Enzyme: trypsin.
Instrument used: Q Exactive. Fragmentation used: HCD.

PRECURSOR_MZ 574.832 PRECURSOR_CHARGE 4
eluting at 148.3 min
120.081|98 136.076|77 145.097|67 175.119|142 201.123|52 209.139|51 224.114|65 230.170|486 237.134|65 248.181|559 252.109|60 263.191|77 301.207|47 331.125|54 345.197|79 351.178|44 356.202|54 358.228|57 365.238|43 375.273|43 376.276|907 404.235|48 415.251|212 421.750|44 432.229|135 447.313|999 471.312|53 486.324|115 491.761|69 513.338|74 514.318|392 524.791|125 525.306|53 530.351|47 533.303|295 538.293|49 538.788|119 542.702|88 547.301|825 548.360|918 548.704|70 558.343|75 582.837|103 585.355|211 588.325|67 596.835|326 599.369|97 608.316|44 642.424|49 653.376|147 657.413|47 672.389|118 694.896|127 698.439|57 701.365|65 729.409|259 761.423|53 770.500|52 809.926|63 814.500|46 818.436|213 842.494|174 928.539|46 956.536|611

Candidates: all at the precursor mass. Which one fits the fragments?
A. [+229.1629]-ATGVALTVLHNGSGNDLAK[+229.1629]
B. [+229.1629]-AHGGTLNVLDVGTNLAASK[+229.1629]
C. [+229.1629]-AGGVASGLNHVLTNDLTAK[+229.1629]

C.

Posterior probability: 99%
Ions assigned:
* 376.276 = y1
* 447.313 = y2
* 548.360 = y3
* 301.207 = b1
* 358.228 = b2
* 415.251 = b3
* 514.318 = b4
* 585.355 = b5
* 672.389 = b6
* 729.409 = b7
* 842.494 = b8
* 956.536 = b9
* 547.301 = b10++
* 596.835 = b11++
* 653.376 = b12++
* 818.436 = b15++
* 530.351 = y3-H2O
* 538.293 = b10-H2O++
* 538.788 = b10-NH3++
* 588.325 = b11-NH3++
* 694.896 = b13-H2O++
* 809.926 = b15-NH3++
* 486.324 = a4
* 814.500 = a8
* 928.539 = a9
* 209.139 = internal-HV-CO
* 224.114 = internal-NH-CO
* 237.134 = internal-HV
* 252.109 = internal-NH
* 331.125 = internal-TND
* 351.178 = internal-NHV
* 230.170 = cleaved tag